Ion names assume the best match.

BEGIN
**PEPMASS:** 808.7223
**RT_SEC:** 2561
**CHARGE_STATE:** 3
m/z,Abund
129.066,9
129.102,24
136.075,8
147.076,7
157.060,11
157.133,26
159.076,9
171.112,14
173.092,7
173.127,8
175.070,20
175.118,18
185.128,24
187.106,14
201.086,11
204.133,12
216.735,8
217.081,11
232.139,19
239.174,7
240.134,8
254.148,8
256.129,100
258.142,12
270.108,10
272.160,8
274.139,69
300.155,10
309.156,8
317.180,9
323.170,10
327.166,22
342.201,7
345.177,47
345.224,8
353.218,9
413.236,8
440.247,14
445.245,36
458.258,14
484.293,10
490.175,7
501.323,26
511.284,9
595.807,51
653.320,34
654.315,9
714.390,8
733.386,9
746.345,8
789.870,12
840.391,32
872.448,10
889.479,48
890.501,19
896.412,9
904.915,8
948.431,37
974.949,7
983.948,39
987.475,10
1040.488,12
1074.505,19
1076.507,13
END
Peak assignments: 175.118 [y1+], 232.139 [y2+], 501.323 [y4+], 889.479 [y8+], 445.245 [y8++], 595.807 [y11++], 653.320 [y12++], 746.345 [y14++], 789.870 [y15++], 840.391 [y16++], 904.915 [y17++], 948.431 [y18++], 983.948 [y19++], 1040.488 [y20++], 175.070 [b2+], 274.139 [b3+], 345.177 [b4+], 458.258 [b5+], 484.293 [y4-NH3+], 714.390 [y6-NH3+], 872.448 [y8-NH3+], 987.475 [y9-NH3+], 1074.505 [y10-NH3+], 974.949 [y19-H2O++], 157.060 [b2-H2O+], 256.129 [b3-H2O+], 327.166 [b4-H2O+], 440.247 [b5-H2O+], 511.284 [b6-H2O+], 147.076 [a2+], 317.180 [a4+], 157.133 [AL-CO internal], 159.076 [AS internal], 171.112 [VA internal], 173.092 [AT internal], 185.128 [AL internal], 187.106 [SV internal], 217.081 [SE internal], 240.134 [SVA-H2O internal], 254.148 [LAS-H2O internal], 258.142 [SVA internal], 272.160 [LAS internal]
Peptide: SSVALASETSADDVSDSATEIRGR
Est. probability: 99%
Modifications: none
Chemical formula: C96H162N30O43
Calculated monoisotopic mass: 2423.1412 Da
Error: +1.6 ppm
Matched intensity: 80%
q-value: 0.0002
Observed mass: 2423.145 Da

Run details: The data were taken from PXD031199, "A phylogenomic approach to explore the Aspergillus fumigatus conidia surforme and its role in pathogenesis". Experimental condition: material: conidial surface peptides (trypsin shaving); medium: potato dextrose agar. The digest was prepared with trypsin. The instrument was Q Exactive HF.